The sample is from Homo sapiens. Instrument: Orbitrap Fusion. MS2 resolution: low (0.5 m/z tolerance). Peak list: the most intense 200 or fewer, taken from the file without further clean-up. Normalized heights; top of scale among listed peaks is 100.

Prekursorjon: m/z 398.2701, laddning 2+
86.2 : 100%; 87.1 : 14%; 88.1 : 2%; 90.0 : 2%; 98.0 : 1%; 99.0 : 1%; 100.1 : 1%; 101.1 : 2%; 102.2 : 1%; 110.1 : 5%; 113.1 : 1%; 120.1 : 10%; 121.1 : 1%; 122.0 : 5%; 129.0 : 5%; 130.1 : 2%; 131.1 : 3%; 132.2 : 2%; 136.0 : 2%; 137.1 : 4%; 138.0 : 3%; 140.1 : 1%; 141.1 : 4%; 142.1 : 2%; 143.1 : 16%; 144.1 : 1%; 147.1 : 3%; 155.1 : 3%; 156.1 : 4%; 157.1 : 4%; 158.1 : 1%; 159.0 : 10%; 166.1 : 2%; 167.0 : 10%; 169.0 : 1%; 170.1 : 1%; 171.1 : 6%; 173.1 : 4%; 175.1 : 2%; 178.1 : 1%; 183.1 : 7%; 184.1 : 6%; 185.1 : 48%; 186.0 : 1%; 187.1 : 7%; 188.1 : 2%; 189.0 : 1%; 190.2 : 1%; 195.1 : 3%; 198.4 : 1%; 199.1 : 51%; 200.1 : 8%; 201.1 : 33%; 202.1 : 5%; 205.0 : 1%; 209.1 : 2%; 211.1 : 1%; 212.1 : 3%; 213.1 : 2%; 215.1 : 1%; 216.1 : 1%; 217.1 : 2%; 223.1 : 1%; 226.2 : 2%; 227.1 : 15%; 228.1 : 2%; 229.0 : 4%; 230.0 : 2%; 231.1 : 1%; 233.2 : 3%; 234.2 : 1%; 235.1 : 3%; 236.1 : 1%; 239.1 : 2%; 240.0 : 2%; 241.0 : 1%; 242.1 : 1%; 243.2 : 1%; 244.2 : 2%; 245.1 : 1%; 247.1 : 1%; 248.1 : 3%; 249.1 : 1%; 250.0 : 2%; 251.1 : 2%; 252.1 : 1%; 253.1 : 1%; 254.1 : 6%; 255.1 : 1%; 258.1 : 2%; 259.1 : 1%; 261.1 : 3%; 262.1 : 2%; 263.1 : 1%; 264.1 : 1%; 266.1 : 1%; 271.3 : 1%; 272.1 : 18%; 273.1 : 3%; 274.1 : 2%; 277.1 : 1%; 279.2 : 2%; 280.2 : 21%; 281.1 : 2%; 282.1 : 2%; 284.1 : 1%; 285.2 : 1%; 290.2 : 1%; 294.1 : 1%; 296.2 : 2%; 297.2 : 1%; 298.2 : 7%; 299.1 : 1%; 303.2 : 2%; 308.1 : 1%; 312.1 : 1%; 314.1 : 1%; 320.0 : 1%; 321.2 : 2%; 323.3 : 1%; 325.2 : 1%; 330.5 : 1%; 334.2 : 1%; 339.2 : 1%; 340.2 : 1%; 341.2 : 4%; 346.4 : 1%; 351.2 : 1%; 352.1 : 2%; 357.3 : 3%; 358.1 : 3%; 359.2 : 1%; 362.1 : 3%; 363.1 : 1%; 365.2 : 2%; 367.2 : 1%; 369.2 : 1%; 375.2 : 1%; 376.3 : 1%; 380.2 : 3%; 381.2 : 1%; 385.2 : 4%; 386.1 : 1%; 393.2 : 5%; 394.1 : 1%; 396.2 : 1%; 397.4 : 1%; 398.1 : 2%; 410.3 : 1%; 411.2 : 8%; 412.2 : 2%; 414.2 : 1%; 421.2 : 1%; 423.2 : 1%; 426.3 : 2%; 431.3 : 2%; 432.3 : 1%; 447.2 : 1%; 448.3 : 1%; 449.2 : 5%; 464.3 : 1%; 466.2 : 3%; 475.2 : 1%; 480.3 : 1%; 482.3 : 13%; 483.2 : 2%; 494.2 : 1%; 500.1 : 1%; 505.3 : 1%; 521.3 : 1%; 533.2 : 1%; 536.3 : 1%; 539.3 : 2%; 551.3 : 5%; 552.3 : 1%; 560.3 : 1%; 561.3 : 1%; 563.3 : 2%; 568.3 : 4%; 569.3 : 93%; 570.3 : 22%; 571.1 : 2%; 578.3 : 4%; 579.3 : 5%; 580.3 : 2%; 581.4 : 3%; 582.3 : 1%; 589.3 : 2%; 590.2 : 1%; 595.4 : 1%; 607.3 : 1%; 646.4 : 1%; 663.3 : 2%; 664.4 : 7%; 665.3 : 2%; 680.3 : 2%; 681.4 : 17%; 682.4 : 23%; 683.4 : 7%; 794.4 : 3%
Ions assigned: 569.3 [y5], 199.1 [a2], 185.1 [y1], 682.4 [y6], 570.3 [y5 isotope], 280.2 [y2-H2O], 227.1 [b2], 482.3 [y4], 167.0 [y1-H2O], 411.2 [y3], 298.2 [y2], 664.4 [y6-H2O], 683.4 [y6 isotope], 393.2 [y3-H2O], 551.3 [y5-H2O], 385.2 [b4], 483.2 [y4 isotope], 412.2 [y3 isotope], 552.3 [y5-H2O isotope], 386.1 [b4 isotope], 394.1 [y3-H2O isotope]
Suggested sequence: LLSAILR[Label:13C(6)15N(4)]
ID confidence: near certain, 98%
Modified residues: a heavy SILAC label on R7
Mass error: +0.4 ppm
Explained intensity: 39%
Bonds covered: 6 of 6
Neutral mass: 794.526 Da
Stretches of unproven order: none